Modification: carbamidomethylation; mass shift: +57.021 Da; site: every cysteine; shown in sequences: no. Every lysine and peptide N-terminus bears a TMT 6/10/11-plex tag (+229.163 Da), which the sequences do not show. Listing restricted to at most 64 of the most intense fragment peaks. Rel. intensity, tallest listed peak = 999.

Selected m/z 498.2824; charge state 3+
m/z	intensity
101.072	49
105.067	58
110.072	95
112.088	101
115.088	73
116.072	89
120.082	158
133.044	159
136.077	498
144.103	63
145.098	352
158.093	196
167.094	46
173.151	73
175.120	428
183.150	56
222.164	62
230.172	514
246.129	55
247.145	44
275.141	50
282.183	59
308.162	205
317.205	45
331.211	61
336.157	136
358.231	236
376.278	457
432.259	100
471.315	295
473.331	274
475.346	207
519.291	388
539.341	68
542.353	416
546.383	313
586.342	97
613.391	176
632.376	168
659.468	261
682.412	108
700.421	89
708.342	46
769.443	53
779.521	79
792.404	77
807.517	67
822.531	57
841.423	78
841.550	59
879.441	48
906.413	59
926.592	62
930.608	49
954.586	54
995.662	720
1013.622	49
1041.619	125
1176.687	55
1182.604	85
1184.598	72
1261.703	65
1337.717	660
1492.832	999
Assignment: QIAASCLSTGVR selected as M+1
Probability: 90%
Mods: only the fixed ones; Elemental formula: C59[13C]4H111N18[15N]O20S; Precursor neutral mass: 1491.825 Da (M+1 peak); Residues the ladder does not order: G10-V11
Ion assignments: 175.12: y1 | 331.21: y3 | 432.26: y4 | 519.29: y5 | 632.38: y6 | 792.40: y7 | 879.44: y8 | 358.23: b1 | 471.32: b2 | 542.35: b3 | 613.39: b4 | 700.42: b5 | 158.09: y1-NH3 | 682.41: b5-H2O | 101.07: imm(Q) | 112.09: imm(R-NH3) | 133.04: imm(C(cam)) | 230.17: cleaved tag
Probable co-eluting peptide: KGYFSYGGR (3+, m/z 498.28): 807.52: b3 | 906.41: y8 | 954.59: b4 | 1041.62: b5 | 1261.70: b7

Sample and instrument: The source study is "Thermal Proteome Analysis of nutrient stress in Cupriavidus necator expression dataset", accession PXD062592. Sample species: Cupriavidus necator H16. Experimental condition: strain: H16; material: cells. Proteins were subjected to digestion with trypsin. The data come from Q Exactive. The software merged each recognised isotope cluster into one peak at charge 1.